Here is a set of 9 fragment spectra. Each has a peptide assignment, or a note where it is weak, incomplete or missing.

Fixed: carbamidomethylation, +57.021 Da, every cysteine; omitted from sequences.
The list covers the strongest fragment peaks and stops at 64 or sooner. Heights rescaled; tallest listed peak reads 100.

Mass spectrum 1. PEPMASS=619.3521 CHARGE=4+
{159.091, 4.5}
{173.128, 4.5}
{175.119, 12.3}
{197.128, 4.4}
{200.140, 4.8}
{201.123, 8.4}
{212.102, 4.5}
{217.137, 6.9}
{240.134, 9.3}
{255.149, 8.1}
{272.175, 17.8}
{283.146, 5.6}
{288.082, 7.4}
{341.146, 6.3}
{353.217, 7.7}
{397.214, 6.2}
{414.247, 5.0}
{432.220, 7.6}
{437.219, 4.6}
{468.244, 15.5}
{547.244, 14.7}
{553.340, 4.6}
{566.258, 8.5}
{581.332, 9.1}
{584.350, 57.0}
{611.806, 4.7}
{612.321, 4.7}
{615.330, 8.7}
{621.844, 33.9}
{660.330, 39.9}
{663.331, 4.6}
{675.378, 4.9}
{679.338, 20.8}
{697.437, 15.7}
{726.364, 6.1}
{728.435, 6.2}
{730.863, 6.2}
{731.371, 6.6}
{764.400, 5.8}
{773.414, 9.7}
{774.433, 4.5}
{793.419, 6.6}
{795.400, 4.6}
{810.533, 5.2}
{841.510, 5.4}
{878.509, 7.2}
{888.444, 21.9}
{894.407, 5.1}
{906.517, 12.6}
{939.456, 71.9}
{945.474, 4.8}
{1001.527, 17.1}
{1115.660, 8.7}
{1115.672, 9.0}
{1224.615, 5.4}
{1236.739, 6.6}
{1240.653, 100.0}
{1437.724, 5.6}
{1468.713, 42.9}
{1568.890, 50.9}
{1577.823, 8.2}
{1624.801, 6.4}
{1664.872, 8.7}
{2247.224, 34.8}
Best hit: VKLEGHELPNELPAHLLPPSKR
P(correct): 90%
Other possibilities: none found
Monoisotopic mass: 2473.3805 Da; Taxon: Homo sapiens
Fragment assignments: 175.119 [y1] | 341.146 [int(PNE)] | 397.214 [b7++] | 584.350 [y5] | 697.437 [y6] | 793.419 [b7] | 1115.672 [y10] | 1568.890 [y14] | 1664.872 [b15] | 2247.224 [y20]

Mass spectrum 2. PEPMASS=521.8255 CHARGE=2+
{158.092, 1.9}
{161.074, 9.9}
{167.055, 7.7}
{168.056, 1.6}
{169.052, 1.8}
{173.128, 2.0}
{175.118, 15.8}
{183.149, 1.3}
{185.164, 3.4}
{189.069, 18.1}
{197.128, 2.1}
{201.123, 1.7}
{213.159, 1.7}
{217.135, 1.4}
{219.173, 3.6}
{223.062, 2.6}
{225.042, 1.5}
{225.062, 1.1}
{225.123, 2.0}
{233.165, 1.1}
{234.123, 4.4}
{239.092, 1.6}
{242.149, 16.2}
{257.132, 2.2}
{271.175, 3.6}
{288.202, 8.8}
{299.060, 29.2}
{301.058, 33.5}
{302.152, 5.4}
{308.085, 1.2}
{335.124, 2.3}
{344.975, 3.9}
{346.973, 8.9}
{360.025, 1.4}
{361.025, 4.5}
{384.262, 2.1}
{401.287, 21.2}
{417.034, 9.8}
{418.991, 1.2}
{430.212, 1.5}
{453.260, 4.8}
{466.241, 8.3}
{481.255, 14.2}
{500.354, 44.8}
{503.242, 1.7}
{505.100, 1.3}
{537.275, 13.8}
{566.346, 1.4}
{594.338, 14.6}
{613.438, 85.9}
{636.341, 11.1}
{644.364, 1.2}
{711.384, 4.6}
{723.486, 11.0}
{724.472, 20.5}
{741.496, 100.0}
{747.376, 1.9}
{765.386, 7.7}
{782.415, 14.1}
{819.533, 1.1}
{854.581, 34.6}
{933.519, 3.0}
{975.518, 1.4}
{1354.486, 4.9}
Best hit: GMIQLVILR
P(correct): 99%
Other possibilities: none found
Monoisotopic mass: 1041.6369 Da; Taxon: Homo sapiens
Fragment assignments: 158.092 [y1-NH3] | 161.074 [a2] | 175.118 [y1] | 185.164 [int(LV-CO)] | 189.069 [b2] | 213.159 [int(LV)] | 242.149 [int(IQ)] | 271.175 [y2-NH3] | 288.202 [y2] | 302.152 [b3] | 384.262 [y3-NH3] | 401.287 [y3] | 430.212 [b4] | 500.354 [y4] | 613.438 [y5] | 724.472 [y6-NH3] | 741.496 [y6] | 854.581 [y7]

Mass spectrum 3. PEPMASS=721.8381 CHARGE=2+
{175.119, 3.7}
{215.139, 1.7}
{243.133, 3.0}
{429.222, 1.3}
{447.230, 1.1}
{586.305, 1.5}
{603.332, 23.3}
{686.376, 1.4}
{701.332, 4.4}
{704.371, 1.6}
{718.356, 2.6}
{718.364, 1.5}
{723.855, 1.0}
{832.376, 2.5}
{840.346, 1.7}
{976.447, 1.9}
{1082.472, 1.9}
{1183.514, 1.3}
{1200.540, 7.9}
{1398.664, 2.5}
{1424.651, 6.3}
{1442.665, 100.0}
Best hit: IETSYMDGTNRR
P(correct): 90%
Other possibilities: none found
Monoisotopic mass: 1441.6620 Da; Taxon: Homo sapiens
Fragment assignments: 175.119 [y1] | 215.139 [a2] | 243.133 [b2] | 429.222 [int(GTNR)] | 586.305 [y5-NH3] | 603.332 [y5] | 701.332 [y6-NH3] | 718.356 [y6] | 832.376 [y7-NH3] | 840.346 [b7] | 1082.472 [y9-NH3] | 1183.514 [y10-NH3] | 1200.540 [y10] | 1442.665 [precursor]

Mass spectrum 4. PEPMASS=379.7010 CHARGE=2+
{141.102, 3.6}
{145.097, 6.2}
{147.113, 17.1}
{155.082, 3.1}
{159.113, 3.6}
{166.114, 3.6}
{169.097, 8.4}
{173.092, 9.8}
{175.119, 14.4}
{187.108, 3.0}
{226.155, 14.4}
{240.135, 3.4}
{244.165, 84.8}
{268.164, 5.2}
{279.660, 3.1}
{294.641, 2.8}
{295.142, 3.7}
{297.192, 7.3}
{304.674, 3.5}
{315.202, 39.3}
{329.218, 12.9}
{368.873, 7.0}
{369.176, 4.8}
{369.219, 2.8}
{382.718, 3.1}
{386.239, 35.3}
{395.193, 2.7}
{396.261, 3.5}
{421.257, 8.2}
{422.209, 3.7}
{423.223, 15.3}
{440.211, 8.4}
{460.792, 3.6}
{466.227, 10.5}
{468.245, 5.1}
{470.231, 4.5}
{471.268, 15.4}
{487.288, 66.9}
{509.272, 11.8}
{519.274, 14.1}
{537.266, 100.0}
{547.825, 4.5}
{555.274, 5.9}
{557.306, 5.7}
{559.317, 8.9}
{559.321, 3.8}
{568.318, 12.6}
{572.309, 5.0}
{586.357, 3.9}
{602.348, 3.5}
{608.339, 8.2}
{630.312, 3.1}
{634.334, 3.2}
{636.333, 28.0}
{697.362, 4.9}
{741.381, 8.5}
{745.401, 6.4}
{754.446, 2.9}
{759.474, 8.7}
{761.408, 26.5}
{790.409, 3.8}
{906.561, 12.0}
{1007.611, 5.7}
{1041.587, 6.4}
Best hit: no reliable match

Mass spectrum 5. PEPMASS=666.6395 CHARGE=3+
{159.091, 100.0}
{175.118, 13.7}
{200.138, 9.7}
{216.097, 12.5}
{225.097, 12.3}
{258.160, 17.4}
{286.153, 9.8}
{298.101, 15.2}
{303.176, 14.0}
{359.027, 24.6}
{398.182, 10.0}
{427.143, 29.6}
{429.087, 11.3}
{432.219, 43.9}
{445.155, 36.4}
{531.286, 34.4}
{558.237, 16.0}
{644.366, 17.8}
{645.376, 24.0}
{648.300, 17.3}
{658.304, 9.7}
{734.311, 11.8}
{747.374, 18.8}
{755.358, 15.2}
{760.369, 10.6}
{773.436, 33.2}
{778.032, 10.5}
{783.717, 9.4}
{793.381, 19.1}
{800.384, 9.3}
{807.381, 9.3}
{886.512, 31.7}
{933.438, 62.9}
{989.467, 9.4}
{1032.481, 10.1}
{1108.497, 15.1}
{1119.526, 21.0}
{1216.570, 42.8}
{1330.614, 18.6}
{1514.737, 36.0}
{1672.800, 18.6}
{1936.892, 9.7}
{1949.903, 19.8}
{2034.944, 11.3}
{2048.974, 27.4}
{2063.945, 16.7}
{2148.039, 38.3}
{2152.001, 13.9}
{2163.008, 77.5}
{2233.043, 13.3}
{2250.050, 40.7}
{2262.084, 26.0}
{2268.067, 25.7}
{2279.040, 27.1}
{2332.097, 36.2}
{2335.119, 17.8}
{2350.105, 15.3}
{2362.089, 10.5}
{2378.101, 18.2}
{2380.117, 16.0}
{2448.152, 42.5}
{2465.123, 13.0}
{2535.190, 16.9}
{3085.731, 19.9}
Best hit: no confident match

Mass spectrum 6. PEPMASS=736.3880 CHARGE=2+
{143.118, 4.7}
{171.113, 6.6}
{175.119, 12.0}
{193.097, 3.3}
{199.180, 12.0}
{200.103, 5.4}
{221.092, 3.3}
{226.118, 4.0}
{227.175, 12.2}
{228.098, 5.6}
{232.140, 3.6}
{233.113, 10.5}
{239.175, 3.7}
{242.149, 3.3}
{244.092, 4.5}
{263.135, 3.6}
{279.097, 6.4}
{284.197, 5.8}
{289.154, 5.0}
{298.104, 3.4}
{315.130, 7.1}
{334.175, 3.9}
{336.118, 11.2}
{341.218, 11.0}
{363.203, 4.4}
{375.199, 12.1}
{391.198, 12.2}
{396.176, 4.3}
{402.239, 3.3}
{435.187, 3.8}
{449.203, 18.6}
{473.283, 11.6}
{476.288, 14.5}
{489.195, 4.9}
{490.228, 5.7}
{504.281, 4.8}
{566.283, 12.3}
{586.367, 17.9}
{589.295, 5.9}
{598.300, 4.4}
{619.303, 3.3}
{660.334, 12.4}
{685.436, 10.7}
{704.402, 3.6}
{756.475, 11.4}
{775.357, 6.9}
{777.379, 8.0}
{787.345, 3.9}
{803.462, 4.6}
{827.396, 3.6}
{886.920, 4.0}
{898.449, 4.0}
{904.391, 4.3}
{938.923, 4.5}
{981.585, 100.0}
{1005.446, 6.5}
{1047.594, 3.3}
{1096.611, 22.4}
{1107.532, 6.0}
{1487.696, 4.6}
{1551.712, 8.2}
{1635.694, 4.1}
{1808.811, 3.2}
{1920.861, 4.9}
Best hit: AERLQREVEGER
P(correct): 30%
Other possibilities: IGLNCQLAQVAER (confidence 5%); another sequence or form (confidence 65%)
More than one peptide fits the precursor and some of the fragments.
Fragment assignments (best match): 175.119 [y1] | 490.228 [y4] | 589.295 [y5]

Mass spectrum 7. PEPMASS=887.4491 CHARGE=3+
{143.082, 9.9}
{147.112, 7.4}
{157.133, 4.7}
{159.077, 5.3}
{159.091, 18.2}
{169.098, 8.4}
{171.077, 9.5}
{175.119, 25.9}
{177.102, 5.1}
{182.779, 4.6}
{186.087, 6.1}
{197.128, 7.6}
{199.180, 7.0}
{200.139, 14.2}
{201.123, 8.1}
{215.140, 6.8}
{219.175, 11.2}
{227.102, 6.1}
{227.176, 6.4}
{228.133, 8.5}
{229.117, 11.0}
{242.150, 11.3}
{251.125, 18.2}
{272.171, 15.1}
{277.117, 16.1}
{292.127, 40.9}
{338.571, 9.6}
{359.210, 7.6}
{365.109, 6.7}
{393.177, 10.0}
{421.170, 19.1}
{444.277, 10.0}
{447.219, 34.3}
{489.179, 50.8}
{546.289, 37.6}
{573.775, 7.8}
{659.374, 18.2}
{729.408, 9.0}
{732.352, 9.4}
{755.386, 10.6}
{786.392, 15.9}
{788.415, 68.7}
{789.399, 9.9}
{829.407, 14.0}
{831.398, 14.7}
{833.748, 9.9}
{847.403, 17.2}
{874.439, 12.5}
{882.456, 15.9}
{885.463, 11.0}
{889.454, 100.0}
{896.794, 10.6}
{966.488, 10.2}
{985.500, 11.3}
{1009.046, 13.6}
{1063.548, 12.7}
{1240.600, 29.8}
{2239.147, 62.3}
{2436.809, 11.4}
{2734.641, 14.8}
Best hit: no reliable match

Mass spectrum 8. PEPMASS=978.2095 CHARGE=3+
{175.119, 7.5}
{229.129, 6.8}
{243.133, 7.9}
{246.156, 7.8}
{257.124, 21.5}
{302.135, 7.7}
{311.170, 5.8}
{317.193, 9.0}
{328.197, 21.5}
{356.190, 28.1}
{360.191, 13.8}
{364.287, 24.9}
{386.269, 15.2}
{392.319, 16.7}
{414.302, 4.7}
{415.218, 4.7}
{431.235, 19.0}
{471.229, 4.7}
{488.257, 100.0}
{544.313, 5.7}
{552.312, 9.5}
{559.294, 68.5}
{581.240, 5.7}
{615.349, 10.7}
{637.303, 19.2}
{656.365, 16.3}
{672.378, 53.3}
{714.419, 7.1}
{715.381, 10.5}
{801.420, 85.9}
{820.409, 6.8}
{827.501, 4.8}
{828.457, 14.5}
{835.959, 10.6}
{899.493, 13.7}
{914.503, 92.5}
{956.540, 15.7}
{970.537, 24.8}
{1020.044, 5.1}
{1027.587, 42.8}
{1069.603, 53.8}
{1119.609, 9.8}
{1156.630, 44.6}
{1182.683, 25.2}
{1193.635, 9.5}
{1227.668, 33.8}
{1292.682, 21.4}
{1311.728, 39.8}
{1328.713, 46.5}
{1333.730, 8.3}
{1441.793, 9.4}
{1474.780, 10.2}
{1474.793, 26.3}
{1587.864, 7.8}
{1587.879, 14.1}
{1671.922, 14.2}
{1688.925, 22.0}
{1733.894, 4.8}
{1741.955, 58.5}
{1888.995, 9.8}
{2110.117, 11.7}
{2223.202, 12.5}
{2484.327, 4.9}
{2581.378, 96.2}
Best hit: unknown

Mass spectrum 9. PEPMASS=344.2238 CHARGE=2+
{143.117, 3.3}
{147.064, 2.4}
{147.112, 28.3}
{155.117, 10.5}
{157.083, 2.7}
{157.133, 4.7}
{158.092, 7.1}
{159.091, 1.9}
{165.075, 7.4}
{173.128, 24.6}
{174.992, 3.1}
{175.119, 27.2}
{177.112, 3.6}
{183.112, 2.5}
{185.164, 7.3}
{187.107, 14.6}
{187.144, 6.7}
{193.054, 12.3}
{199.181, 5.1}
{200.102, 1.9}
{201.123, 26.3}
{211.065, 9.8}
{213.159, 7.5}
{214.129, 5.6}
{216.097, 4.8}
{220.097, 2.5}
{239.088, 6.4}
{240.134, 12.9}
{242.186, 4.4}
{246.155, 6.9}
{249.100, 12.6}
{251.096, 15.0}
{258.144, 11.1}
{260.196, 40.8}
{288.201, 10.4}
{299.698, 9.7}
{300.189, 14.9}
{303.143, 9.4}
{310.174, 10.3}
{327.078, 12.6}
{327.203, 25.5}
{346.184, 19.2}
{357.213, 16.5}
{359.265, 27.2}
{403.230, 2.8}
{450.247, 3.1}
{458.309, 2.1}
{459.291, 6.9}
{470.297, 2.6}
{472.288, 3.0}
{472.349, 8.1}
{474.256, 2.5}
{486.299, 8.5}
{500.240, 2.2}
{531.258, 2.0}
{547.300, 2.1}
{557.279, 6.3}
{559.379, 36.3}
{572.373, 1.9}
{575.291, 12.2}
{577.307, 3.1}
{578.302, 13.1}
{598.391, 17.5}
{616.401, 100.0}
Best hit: AGSIVLK
P(correct): 95%
Other possibilities: none found
Monoisotopic mass: 686.4327 Da; Taxon: Homo sapiens
Fragment assignments: 147.112 [y1] | 216.097 [b3] | 240.134 [int(GSI-H2O)] | 242.186 [y2-H2O] | 258.144 [int(GSI)] | 260.196 [y2] | 299.698 [y6-H2O++] | 300.189 [y6-NH3++] | 357.213 [int(GSIV)] | 359.265 [y3] | 472.349 [y4] | 559.379 [y5] | 598.391 [y6-H2O] | 616.401 [y6]

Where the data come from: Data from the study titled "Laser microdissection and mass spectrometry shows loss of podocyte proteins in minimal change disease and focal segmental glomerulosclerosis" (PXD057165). Species of origin: Homo sapiens. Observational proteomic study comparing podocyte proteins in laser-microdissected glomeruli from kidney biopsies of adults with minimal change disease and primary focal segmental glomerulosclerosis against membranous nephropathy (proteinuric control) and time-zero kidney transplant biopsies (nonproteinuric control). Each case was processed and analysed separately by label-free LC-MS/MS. Digest: trypsin. The mass spectrometer used for acquisition was Q Exactive.